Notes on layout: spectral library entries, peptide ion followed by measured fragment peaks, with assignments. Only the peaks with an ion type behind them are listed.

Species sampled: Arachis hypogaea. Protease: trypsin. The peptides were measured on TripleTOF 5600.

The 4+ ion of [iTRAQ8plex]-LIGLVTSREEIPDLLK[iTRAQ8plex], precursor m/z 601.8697
1) Mz=282.703, height=63, ann=y2++
2) Mz=305.210, height=142, ann=tag ion
3) Mz=326.170, height=94, ann=internal-IPD
4) Mz=390.300, height=39, ann=a1
5) Mz=418.294, height=404, ann=b1
6) Mz=451.308, height=1000, ann=y1
7) Mz=531.377, height=55, ann=b2
8) Mz=564.401, height=214, ann=y2
9) Mz=588.396, height=162, ann=b3
10) Mz=637.390, height=47, ann=b9++
11) Mz=673.489, height=47, ann=a4
12) Mz=677.482, height=37, ann=y3
13) Mz=701.495, height=95, ann=b4
14) Mz=800.554, height=64, ann=b5
15) Mz=864.483, height=265, ann=b13++
16) Mz=889.554, height=54, ann=y5
17) Mz=1374.818, height=140, ann=a10
18) Mz=1402.843, height=413, ann=b10
19) Mz=1515.895, height=288, ann=b11
20) Mz=1604.925, height=39, ann=y11
21) Mz=1841.035, height=118, ann=b14
ID confidence: 0.99

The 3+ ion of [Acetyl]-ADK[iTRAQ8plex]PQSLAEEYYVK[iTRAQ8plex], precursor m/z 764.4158
1) Mz=136.076, height=305, ann=immonium Y
2) Mz=198.124, height=33, ann=internal-PQ-CO
3) Mz=201.088, height=60, ann=a2
4) Mz=201.125, height=20, ann=internal-SL
5) Mz=226.119, height=193, ann=internal-PQ
6) Mz=229.083, height=30, ann=b2
7) Mz=231.098, height=30, ann=internal-EE-CO
8) Mz=241.082, height=35, ann=internal-EE-H2O
9) Mz=259.094, height=75, ann=internal-EE
10) Mz=265.119, height=30, ann=internal-EY-CO
11) Mz=293.113, height=25, ann=internal-EY
12) Mz=295.141, height=283, ann=internal-PQS-H2O
13) Mz=299.138, height=51, ann=internal-YY-CO
14) Mz=305.211, height=193, ann=tag ion
15) Mz=313.152, height=156, ann=internal-PQS
16) Mz=327.134, height=21, ann=internal-YY
17) Mz=330.130, height=50, ann=internal-AEE
18) Mz=426.237, height=19, ann=internal-PQSL
19) Mz=451.317, height=516, ann=y1
20) Mz=497.275, height=27, ann=internal-PQSLA
21) Mz=548.333, height=41, ann=internal-DK[iTRAQ8plex]
22) Mz=550.385, height=324, ann=y2
23) Mz=633.388, height=85, ann=a3
24) Mz=661.379, height=1000, ann=b3
25) Mz=713.451, height=245, ann=y3
26) Mz=876.513, height=116, ann=y4
27) Mz=886.499, height=55, ann=b5
28) Mz=955.514, height=250, ann=b6-H2O
29) Mz=973.522, height=89, ann=b6
30) Mz=1005.563, height=29, ann=y5
31) Mz=1068.607, height=23, ann=b7-H2O
32) Mz=1086.619, height=39, ann=b7
33) Mz=1134.587, height=24, ann=y6
34) Mz=1157.648, height=25, ann=b8
35) Mz=1205.626, height=26, ann=y7
36) Mz=1258.687, height=89, ann=a9
37) Mz=1286.706, height=23, ann=b9
38) Mz=1415.747, height=28, ann=b10
ID confidence: 0.99

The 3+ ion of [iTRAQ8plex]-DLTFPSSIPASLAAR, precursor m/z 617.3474
1) Mz=158.092, height=158, ann=y1-NH3
2) Mz=175.117, height=542, ann=y1
3) Mz=300.167, height=150, ann=y3-NH3
4) Mz=305.214, height=293, ann=tag ion
5) Mz=317.196, height=167, ann=y3
6) Mz=369.212, height=120, ann=internal-SIPA
7) Mz=420.236, height=1000, ann=b1
8) Mz=430.284, height=134, ann=y4
9) Mz=505.328, height=165, ann=a2
10) Mz=533.329, height=316, ann=b2
11) Mz=535.310, height=154, ann=y11++
12) Mz=606.378, height=142, ann=a3
13) Mz=634.364, height=301, ann=b3
14) Mz=685.409, height=944, ann=y7
15) Mz=753.443, height=90, ann=a4
16) Mz=781.428, height=383, ann=b4
17) Mz=781.454, height=157, ann=y8-NH3
18) Mz=972.533, height=131, ann=y10
19) Mz=1034.558, height=120, ann=b7-H2O
ID confidence: 0.99

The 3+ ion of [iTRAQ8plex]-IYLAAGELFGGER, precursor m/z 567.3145
1) Mz=102.055, height=88, ann=immonium E
2) Mz=187.072, height=138, ann=internal-GE
3) Mz=262.119, height=98, ann=internal-FGG
4) Mz=300.156, height=108, ann=internal-GEL
5) Mz=344.157, height=98, ann=y3-NH3
6) Mz=361.178, height=59, ann=y3
7) Mz=418.206, height=365, ann=y4
8) Mz=418.291, height=1000, ann=b1
9) Mz=548.245, height=118, ann=y5-NH3
10) Mz=553.365, height=180, ann=a2
11) Mz=565.276, height=188, ann=y5
12) Mz=581.364, height=938, ann=b2
13) Mz=666.454, height=98, ann=a3
14) Mz=678.356, height=256, ann=y6
15) Mz=694.449, height=401, ann=b3
16) Mz=765.498, height=118, ann=b4
17) Mz=836.528, height=88, ann=b5
18) Mz=847.394, height=61, ann=y8-NH3
19) Mz=864.409, height=332, ann=y8
20) Mz=893.550, height=89, ann=b6
21) Mz=935.469, height=148, ann=y9
22) Mz=1006.485, height=150, ann=y10
23) Mz=1022.604, height=88, ann=b7
ID confidence: 0.99